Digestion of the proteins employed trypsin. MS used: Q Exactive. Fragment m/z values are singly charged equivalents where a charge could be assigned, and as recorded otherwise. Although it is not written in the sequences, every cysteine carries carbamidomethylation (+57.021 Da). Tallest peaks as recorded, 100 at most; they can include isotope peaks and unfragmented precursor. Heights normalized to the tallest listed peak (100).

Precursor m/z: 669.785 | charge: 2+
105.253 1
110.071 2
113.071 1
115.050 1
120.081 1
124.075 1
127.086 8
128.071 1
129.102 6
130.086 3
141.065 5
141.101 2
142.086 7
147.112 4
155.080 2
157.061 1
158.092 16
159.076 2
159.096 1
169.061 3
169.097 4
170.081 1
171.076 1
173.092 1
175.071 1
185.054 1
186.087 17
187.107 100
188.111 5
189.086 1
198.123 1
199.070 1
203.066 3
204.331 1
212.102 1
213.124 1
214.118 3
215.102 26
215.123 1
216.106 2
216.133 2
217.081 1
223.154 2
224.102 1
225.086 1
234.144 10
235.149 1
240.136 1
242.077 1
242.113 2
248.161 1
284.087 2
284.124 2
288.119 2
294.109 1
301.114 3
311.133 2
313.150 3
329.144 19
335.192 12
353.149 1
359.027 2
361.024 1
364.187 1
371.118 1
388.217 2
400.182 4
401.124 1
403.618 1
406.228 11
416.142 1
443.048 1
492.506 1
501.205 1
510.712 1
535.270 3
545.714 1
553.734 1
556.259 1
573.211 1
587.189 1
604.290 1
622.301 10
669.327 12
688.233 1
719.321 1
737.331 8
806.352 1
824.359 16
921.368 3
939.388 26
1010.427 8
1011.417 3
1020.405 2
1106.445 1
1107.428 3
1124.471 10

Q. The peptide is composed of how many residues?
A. It has 13 residues.

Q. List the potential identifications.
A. DVNADSDSEATSK, very strong

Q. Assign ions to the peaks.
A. 129.102 -> y1-H2O, 130.086 -> y1-NH3, 147.112 -> y1, 155.080 -> int AT-H2O, 158.092 -> int NA-CO, 159.096 -> int NA-CO+i, 171.076 -> int TS-H2O, 173.092 -> int AT, 175.071 -> int DS-CO, 185.054 -> int DS-H2O, 186.087 -> int NA, 187.107 -> a2, 188.111 -> a2+i, 189.086 -> int TS, 199.070 -> int SE-H2O, 203.066 -> int DS, 214.118 -> int VN, 215.102 -> b2, 215.123 -> int VN+i, 216.106 -> b2+i, 216.133 -> y2-H2O, 217.081 -> int SE, 234.144 -> y2, 235.149 -> y2+i, 288.119 -> int SEA, 301.114 -> int NAD, 311.133 -> b3-H2O, 329.144 -> b3, 335.192 -> y3, 388.217 -> y4-H2O, 400.182 -> b4, 406.228 -> y4, 535.270 -> y5, 553.734 -> y11-H2O²⁺, 604.290 -> y6-H2O, 622.301 -> y6, 719.321 -> y7-H2O, 737.331 -> y7, 806.352 -> y8-H2O, 824.359 -> y8, 921.368 -> y9-H2O, 939.388 -> y9, 1010.427 -> y10, 1124.471 -> y11

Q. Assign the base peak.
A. Peak m/z 187.107 -> a2: the first 2 residues (DV), charge 1+, minus CO.

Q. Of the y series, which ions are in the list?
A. y1, y2, y3, y4, y5, y6, y7, y8, y9, y10 and y11.

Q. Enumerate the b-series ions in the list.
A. b2, b3 and b4.

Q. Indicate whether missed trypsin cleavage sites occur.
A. No missed sites.